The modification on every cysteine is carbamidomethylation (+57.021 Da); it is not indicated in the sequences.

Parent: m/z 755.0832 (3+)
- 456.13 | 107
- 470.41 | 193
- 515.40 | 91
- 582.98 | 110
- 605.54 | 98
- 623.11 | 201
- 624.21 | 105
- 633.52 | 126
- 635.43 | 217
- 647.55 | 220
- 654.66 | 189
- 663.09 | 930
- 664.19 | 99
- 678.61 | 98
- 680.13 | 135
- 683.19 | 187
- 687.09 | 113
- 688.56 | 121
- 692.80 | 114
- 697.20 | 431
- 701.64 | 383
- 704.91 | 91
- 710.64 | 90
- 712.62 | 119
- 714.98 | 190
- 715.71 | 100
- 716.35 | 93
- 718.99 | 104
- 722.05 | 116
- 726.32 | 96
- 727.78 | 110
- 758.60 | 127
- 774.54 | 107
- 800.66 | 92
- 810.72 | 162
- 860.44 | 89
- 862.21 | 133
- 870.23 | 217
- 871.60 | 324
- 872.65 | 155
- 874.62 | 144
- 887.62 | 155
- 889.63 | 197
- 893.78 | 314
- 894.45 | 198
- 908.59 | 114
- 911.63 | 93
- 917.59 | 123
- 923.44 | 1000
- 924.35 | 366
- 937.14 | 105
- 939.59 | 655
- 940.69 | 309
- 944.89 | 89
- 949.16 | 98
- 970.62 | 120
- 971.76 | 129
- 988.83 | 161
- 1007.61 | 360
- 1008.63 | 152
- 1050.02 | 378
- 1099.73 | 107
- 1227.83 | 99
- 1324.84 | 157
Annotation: {"y(11) 2+": 663.09, "b(8)": 939.59, "b(12) 2+": 697.20, "y(18) 2+": 1050.02, "y(7)": 871.60, "b(8) isotope": 940.69, "b(11) 2+": 647.55, "b(8) 2+": 470.41, "b(14) 2+": 810.72, "b(17) 2+": 988.83, "y(11)": 1324.84, "y(7) isotope": 872.65, "y(6)": 758.60, "y(8)": 970.62, "b(10) 2+": 582.98, "y(9)": 1099.73, "y(10)": 1227.83, "y(4)": 515.40, "y(16) 2+": 944.89}
Candidates: {"[Formyl]-HPIKHQGLPQEVLNENLLR": "fair, 80%"}

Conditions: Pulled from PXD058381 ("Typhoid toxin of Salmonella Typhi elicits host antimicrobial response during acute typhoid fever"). Derived from Homo sapiens. The sample: material: blood plasma, immunodepleted of 14 abundant proteins. Protein cleavage by trypsin. Mass spectrometer: LTQ Orbitrap Elite. Fragmentation method: CID. Fragment masses are of low resolution, good to about 0.5 m/z.